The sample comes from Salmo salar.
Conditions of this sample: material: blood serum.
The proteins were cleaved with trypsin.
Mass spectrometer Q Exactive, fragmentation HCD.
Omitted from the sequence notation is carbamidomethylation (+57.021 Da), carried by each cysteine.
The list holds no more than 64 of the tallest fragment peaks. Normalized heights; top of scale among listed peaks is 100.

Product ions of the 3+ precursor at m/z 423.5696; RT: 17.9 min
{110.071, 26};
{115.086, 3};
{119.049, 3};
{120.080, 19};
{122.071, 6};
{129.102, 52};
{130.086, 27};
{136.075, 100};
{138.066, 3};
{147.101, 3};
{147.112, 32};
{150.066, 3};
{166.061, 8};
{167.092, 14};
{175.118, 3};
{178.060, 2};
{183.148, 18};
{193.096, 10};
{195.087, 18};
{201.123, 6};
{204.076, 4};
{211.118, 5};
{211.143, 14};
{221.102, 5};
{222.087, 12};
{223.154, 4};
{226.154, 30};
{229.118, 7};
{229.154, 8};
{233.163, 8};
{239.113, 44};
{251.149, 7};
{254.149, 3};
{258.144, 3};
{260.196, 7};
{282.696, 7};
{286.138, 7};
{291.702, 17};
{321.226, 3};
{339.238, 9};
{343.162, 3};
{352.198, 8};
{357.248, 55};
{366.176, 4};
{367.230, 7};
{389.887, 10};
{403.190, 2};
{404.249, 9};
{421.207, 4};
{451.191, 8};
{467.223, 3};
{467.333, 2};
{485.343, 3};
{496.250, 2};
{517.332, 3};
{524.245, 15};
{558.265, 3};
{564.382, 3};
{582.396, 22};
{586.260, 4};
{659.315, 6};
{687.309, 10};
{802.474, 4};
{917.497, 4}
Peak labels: 147.112 (y1); 260.196 (y2); 357.248 (y3); 485.343 (y4); 582.396 (y5); 291.702 (y5++); 802.474 (y7); 917.497 (y8); 389.887 (y10+++); 239.113 (b2); 352.198 (b3); 467.223 (b4); 524.245 (b5); 687.309 (b6); 129.102 (y1-H2O); 130.086 (y1-NH3); 339.238 (y3-H2O); 467.333 (y4-H2O); 221.102 (b2-H2O); 496.250 (b9-H2O++); 211.118 (a2); 659.315 (a6); 183.148 (internal PL-CO); 201.123 (internal LD-CO); 211.143 (internal PL); 223.154 (internal HL-CO); 226.154 (internal PK); 229.118 (internal LD); 251.149 (internal HL); 286.138 (internal LDG); 366.176 (internal HLD); 110.071 (imm H); 136.075 (imm Y)
Proposed peptides:
- THLDGYPKPLK [99%]
Mods: none
Chemical formula: C59H93N15O16
Calculated mass: 1267.6925 Da
Precursor error: -4.3 ppm
Intensity explained: 75%
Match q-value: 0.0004
Source protein: Hemopexin (hpxa, A0A1S3PQV6)
Measured neutral mass: 1267.687 Da
Cleavage: one end was not made by the enzyme
Stretches of unproven order: none